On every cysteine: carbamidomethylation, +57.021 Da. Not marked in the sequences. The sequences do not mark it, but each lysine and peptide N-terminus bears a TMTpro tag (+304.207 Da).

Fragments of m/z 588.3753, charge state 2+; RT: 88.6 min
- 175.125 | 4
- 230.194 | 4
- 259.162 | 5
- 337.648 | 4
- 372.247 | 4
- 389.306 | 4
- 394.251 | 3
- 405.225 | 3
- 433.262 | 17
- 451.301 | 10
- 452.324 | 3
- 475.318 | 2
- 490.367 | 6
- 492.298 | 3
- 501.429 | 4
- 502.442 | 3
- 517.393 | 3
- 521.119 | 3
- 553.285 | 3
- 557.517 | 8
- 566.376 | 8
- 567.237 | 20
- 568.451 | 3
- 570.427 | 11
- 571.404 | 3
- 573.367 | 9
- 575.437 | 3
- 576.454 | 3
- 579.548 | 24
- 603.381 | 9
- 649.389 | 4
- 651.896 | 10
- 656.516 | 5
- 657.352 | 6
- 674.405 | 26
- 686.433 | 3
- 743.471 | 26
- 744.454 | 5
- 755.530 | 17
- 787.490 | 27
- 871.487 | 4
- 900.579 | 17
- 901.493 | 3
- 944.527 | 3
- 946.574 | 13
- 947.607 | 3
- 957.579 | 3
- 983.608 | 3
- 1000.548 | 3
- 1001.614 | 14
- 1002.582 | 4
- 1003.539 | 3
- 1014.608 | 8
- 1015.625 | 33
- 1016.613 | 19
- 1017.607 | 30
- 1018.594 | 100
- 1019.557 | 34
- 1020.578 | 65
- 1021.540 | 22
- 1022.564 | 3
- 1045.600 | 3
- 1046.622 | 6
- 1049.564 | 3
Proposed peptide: QGIALLTR [99%]
Error: +0.2 ppm
Backbone bonds with an ion: 7 of 7
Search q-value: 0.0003
Protein: Sorting nexin-30 (SNX30, Q5VWJ9)
Location: 214-221
Organism: Homo sapiens
Observed mass: 1174.736 Da
Residues the ladder does not order: none
Identified fragments: 175.125 = y1, 372.247 = y7++, 433.262 = b1, 573.367 = y5, 603.381 = b3, 674.405 = b4, 686.433 = y6, 743.471 = y7, 787.490 = b5, 900.579 = b6, 983.608 = b7-H2O, 1001.614 = b7

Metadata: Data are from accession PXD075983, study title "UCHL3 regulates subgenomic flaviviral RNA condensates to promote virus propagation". Sample origin: Homo sapiens. Biotin-labelled proteins captured on streptavidin magnetic beads, eluted by boiling, digested, TMT labelled, peptides fractionated; LC-MS/MS on Q Exactive Orbitrap. Recorded for this sample: strain: HEK293; material: streptavidin pulldown of cell lysate; extract: biotinylated proteins (BASU proximity labelling, streptavidin enrichment); mixed conditions: ZIKV sfRNA-BoxB or control RNA motif, Zika virus or mock infection. Digestion of the proteins employed trypsin. Run on Q Exactive HF, fragmented with CID.